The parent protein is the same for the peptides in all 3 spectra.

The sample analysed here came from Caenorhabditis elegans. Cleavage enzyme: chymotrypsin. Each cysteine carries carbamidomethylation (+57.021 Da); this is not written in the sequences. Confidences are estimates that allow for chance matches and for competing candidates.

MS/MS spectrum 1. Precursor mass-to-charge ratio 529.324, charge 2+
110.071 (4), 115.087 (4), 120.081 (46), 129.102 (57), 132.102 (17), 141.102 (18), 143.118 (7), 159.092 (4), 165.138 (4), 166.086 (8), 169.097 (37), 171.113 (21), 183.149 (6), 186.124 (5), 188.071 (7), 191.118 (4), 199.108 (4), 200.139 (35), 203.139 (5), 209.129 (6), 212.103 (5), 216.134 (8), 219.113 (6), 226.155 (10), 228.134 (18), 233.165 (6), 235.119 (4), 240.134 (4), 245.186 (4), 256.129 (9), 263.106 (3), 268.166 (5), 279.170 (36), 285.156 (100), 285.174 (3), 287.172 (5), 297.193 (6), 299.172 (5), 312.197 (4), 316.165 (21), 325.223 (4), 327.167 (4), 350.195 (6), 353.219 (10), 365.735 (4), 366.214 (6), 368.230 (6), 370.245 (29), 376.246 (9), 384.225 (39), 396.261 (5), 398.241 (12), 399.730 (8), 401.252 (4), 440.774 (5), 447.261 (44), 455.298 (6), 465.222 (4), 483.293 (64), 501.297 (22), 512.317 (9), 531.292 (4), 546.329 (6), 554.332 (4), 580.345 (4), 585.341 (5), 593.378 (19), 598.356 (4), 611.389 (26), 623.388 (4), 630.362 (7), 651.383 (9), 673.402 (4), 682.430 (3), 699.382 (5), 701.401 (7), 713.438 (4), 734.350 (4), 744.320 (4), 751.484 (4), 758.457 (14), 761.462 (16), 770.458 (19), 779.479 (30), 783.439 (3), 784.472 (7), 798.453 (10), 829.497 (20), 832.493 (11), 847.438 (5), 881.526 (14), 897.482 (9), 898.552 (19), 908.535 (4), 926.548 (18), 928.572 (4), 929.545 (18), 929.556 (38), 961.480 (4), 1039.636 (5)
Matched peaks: 120.081 is immonium F, 132.102 is y1, 209.129 is b2-NH3, 226.155 is b2, 256.129 is PAS internal, 268.166 is VPA internal, 279.170 is y2, 287.172 is ASK internal, 297.193 is b3, 316.165 is PAF internal, 325.223 is KVP internal, 366.214 is b4-H2O, 384.225 is b4, 396.261 is KVPA internal, 447.261 is y4, 483.293 is PASKV internal, 512.317 is b5, 546.329 is y5, 580.345 is PASKVP internal, 593.378 is b6-H2O, 611.389 is b6, 751.484 is a8, 761.462 is y7, 779.479 is b8, 832.493 is y8, 898.552 is a9, 908.535 is b9-H2O, 926.548 is b9, 929.545 is y9
Ranking:
  KPASKVPAFL: 99%

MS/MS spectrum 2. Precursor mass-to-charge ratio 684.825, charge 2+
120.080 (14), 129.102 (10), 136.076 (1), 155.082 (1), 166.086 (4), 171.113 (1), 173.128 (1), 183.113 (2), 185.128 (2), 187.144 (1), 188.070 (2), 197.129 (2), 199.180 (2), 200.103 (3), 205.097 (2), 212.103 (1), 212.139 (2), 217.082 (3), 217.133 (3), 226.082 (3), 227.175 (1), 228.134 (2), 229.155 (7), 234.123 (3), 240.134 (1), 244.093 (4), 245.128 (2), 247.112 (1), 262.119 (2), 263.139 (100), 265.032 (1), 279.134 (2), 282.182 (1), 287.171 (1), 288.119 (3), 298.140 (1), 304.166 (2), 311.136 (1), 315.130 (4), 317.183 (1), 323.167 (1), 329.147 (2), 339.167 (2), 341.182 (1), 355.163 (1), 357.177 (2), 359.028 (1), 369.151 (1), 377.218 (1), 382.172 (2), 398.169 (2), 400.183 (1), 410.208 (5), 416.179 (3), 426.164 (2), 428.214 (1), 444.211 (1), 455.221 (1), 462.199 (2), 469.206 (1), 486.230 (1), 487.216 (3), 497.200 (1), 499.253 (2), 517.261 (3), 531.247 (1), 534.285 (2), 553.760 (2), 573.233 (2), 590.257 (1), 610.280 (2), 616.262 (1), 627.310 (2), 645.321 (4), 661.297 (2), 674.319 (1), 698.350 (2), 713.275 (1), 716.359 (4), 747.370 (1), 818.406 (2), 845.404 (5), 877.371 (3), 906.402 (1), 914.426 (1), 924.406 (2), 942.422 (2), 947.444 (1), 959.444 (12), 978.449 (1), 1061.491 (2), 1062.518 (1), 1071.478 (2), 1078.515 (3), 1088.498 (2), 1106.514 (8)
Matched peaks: 120.080 is immonium F, 166.086 is y1, 200.103 is AQ internal, 212.139 is b2-H2O, 217.082 is SE internal, 226.082 is EN-H2O internal, 234.123 is NF-CO internal, 244.093 is EN internal, 245.128 is y2-H2O, 262.119 is NF internal, 263.139 is y2, 288.119 is SEA internal, 311.136 is EAQ-H2O internal, 315.130 is AEN internal, 317.183 is b3, 323.167 is b6 2+, 329.147 is EAQ internal, 400.183 is EAQA internal, 410.208 is y3, 416.179 is SEAQ internal, 428.214 is b4-H2O, 462.199 is AENF internal, 499.253 is b5-H2O, 517.261 is b5, 553.760 is b10 2+, 627.310 is b6-H2O, 645.321 is b6, 698.350 is b7-H2O, 716.359 is b7, 845.404 is b8, 906.402 is y8-NH3, 942.422 is b9-NH3, 959.444 is b9, 1078.515 is a10, 1088.498 is b10-H2O, 1106.514 is b10
Ranking:
  TKSEAQAENFPF: 99%

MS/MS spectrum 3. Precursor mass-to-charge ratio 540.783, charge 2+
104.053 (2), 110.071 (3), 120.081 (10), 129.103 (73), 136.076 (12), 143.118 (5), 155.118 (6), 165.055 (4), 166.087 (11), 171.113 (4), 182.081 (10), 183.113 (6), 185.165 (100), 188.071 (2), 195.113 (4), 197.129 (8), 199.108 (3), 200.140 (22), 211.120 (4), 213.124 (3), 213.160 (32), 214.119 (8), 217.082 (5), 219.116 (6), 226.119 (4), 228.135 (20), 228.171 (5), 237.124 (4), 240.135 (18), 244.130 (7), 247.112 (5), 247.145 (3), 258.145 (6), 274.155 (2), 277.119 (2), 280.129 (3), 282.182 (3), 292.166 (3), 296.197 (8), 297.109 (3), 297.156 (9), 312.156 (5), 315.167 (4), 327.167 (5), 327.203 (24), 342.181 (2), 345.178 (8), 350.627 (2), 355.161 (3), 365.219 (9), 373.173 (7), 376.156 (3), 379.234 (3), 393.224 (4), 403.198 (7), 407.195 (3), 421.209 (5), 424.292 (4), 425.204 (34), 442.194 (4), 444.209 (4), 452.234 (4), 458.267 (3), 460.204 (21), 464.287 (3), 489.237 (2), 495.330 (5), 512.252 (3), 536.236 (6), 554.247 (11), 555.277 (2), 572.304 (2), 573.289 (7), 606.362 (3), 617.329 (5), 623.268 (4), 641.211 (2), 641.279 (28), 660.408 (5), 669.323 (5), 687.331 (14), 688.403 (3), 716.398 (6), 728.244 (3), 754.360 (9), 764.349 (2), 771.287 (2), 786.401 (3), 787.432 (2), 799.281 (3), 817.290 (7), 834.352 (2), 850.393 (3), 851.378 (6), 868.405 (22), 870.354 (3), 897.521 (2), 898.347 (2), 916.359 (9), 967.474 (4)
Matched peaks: 136.076 is immonium Y, 182.081 is y1, 185.165 is a2, 213.160 is b2, 297.109 is y2, 297.156 is NLS-H2O internal, 315.167 is NLS internal, 327.167 is SEK-H2O internal, 327.203 is b3, 345.178 is SEK internal, 355.161 is EKD-H2O internal, 373.173 is EKD internal, 407.195 is y3-H2O, 425.204 is y3, 444.209 is NLSE internal, 460.204 is SEKD internal, 536.236 is y4-H2O, 554.247 is y4, 623.268 is y5-H2O, 641.279 is y5, 754.360 is y6, 850.393 is y7-H2O, 851.378 is y7-NH3, 868.405 is y7, 967.474 is y8
Ranking:
  LVNLSEKDY: 99%

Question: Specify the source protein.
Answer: Obg-like ATPase 1 (ola-1, P91917).

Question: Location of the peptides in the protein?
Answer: TKSEAQAENFPF (42-53), KPASKVPAFL (78-87), LVNLSEKDY (225-233).

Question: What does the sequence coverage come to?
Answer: Out of 395 residues, 31; that is 8%.